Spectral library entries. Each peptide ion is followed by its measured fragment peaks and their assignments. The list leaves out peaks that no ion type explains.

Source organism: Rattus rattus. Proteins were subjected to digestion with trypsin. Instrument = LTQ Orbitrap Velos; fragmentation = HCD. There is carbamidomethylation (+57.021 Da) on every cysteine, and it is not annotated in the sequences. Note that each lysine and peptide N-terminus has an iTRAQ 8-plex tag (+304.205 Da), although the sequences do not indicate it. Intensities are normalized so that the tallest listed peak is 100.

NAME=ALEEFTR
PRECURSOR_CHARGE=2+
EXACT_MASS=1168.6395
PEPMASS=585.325
m/z height Ion
102.055 30 Imm-E
112.087 21 Imm-R-NH3
158.093 57 y(1)-NH3
175.119 100 y(1)
259.141 35 y(2)-NH3
276.167 14 y(2)
376.247 69 b(1)
406.209 10 y(3)-NH3
423.236 19 y(3)
489.331 21 b(2)
552.279 12 y(4)
618.374 15 b(3)
$$$$
Confidence: 0.99

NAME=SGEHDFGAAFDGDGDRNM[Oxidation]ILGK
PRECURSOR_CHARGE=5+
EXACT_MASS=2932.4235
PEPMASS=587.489
m/z height Ion
110.071 7 Imm-H
263.102 11 internal DF
358.186 16 b(4)(2+)
406.695 6 b(5)-H2O(2+)
415.699 69 b(5)(2+)
451.315 19 y(1)
489.233 21 b(6)(2+)
508.337 58 y(2)
508.738 9 b(7)-H2O(2+)
517.744 100 b(7)(2+)
544.258 5 b(8)-H2O(2+)
553.262 86 b(8)(2+)
578.305 16 b(3)
621.420 19 y(3)
684.967 6 b(17)(3+)
715.365 5 b(4)
733.978 5 b(18)(3+)
830.394 6 b(5)
$$$$
Confidence: 0.99